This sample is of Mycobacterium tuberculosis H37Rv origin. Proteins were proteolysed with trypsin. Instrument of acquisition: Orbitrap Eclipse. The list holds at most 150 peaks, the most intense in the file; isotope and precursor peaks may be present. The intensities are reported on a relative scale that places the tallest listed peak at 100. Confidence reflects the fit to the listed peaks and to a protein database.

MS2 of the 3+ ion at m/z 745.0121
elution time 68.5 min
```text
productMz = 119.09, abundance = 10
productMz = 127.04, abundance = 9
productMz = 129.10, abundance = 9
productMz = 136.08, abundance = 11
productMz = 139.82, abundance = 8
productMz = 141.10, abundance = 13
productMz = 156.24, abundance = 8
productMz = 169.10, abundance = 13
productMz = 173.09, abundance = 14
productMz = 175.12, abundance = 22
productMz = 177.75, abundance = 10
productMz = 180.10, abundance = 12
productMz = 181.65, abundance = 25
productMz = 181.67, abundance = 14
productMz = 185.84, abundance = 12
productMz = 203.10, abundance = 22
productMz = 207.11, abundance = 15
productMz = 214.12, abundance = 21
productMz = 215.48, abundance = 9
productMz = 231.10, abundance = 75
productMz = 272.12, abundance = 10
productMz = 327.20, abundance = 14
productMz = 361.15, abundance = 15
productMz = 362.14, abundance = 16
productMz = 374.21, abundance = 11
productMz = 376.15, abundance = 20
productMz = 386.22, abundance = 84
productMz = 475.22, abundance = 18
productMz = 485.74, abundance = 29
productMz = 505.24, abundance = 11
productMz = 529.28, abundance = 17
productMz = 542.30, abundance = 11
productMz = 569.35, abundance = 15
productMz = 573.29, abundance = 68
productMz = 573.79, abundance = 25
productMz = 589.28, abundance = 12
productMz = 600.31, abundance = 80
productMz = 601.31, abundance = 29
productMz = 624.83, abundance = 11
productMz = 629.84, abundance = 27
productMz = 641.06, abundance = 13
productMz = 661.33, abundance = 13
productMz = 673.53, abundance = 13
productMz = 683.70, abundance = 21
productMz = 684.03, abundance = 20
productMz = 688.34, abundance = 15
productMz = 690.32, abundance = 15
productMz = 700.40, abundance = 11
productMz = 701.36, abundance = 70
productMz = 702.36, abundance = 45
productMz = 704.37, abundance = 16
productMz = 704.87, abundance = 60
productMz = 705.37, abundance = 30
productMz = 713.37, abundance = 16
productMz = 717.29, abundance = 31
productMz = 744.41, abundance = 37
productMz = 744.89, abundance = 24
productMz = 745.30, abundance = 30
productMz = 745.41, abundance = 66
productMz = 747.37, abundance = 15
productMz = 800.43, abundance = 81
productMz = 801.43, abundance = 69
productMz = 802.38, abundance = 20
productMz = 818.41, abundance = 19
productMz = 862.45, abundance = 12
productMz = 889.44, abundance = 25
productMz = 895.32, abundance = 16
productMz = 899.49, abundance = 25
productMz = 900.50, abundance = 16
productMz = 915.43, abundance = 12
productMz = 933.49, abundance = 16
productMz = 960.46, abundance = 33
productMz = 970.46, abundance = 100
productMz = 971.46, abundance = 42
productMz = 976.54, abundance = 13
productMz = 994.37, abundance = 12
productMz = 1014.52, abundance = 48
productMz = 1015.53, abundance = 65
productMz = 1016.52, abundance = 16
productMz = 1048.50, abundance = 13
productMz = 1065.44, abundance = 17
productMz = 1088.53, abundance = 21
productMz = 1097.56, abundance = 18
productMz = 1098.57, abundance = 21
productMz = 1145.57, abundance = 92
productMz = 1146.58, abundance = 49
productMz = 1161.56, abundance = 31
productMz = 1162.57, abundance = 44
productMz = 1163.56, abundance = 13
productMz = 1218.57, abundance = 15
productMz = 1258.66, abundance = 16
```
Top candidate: AYADAGADC[+57.0215]VAVVPATAEDPGGR, 90%
PTMs: carbamidomethylation on C9 | Precursor error: +1.2 ppm | Explained intensity: 17% | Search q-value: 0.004 | Species: Mycobacterium tuberculosis | Measured neutral mass: 2232.014 Da | Residues whose order the peaks leave open: A1-C9, V10-A11, P14-A15, T16-D19, P20-G22
Peak identities:
175.12: y1
386.22: y4
802.38: y8
970.46: y10
485.74: y10++
895.32: b9
1065.44: b11
661.33: y14-NH3++
717.29: b8-H2O
207.11: a2
136.08: immonium Y
971.46: y10 13C
Likely co-fragmented peptide: TELPDASEASLVEK, 2+, precursor 744.88. Ions: b2 231.10, y8 862.45, y9 933.49, y11 1145.57, y12 1258.66